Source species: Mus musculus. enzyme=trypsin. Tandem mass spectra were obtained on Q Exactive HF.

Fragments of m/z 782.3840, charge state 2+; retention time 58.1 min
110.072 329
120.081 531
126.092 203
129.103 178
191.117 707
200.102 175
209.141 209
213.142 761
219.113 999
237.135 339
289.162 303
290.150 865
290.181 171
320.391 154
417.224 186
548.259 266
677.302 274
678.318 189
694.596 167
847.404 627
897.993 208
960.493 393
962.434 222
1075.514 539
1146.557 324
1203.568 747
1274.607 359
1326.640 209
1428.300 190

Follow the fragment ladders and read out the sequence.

The precursor, m/z 782.3840 with charge state 2+, has neutral mass 1562.753 Da.

y-ion ladder, read starting at the C-terminus, from H2O plus a proton (19.018):
y2 289.162: +270.144 = perhaps N + R (order unknown)
y3 417.224: +128.062 = Q
y4 548.259: +131.035 = M
y5 677.302: +129.043 = E
y 847.404: +170.102 = perhaps A + V, or G + L/I (order unknown)
y 960.493: +113.089 = L/I
y 1075.514: +115.021 = D
y 1146.557: +71.043 = A
y 1203.568: +57.011 = G
y 1274.607: +71.039 = A
Going from the last y ion to the whole peptide (MH+): 289.15 = unidentified residues

b series, N-terminal residue first, counted from a proton (1.007):
b2 219.113: +218.106 = perhaps A + F (order unknown)
b3 290.150: +71.037 = A

Partial sequence: <218.106>AAGADL<170.102>EMQ<270.144>. I and L are not distinguished.

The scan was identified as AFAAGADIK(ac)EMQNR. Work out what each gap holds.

- AF: calculated 218.106, observed 218.106
- K(ac): calculated 170.106, observed 170.102
- NR: calculated 270.144, observed 270.144
Peptide mass: 1562.751 Da (calculated).

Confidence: high, 99%
Assignments:
219.11 → b2
290.15 → b3
1203.57 → y10
191.12 → a2
847.40 → y6
1075.51 → y8
120.08 → imm. F
960.49 → y7
1274.61 → y11
1146.56 → y9
289.16 → y2
677.30 → y5
548.26 → y4
126.09 → imm. K(ac)-NH3
417.22 → y3
200.10 → internal-AAG